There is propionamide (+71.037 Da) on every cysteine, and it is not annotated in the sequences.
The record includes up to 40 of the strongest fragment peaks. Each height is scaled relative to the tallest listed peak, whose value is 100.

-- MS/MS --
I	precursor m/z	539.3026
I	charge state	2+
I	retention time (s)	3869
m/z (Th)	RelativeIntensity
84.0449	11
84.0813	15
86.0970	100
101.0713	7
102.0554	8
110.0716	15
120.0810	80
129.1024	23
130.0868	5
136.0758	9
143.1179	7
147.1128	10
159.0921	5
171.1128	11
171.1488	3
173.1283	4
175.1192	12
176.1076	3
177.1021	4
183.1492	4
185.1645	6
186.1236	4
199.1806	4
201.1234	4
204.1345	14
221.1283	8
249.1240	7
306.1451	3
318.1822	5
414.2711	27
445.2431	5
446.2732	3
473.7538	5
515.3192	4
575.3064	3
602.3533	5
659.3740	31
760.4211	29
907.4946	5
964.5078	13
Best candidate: LGFTGSTPIGK
Est. probability: 0.99
PTMs: none | Molecular formula: C49H80N12O15 | Monoisotopic mass: 1076.5866 Da | Precursor error: +3.7 ppm | Explained intensity: 80% | Protein match: Mitochondrial 10-formyltetrahydrofolate dehydrogenase (ALDH1L2, Q3SY69) | Location: 667-677 | Precursor neutral mass: 1076.591 Da
Peak assignments: 86.0970 [imm(L/I)]; 120.0810 [imm(F)]; 659.3740 [y7]; 760.4211 [y8]; 414.2711 [y4]; 129.1024 [y1-H2O]; 84.0813 [imm(K-NH3)]; 204.1345 [y2]; 964.5078 [y10]; 171.1128 [b2]; 147.1128 [y1]; 221.1283 [int(FT-CO)]; 143.1179 [a2]; 249.1240 [int(FT)]; 473.7538 [y10-H2O(2+)]; 602.3533 [y6]; 130.0868 [y1-NH3]; 445.2431 [y9-H2O(2+)]; 318.1822 [b3]; 907.4946 [y9]; 515.3192 [y5]; 186.1236 [y2-H2O]; 306.1451 [int(GFT)]

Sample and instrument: Sample origin: Homo sapiens. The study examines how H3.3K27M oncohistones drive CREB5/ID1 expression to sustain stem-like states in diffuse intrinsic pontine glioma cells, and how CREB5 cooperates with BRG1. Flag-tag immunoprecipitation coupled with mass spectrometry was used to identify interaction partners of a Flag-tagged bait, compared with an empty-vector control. The sample: material: anti-Flag immunoprecipitate from whole-cell lysate; extract: Flag affinity pull-down, SDS-PAGE gel bands. Proteins were proteolysed with trypsin. MS/MS on Q Exactive HF, fragmentation by HCD.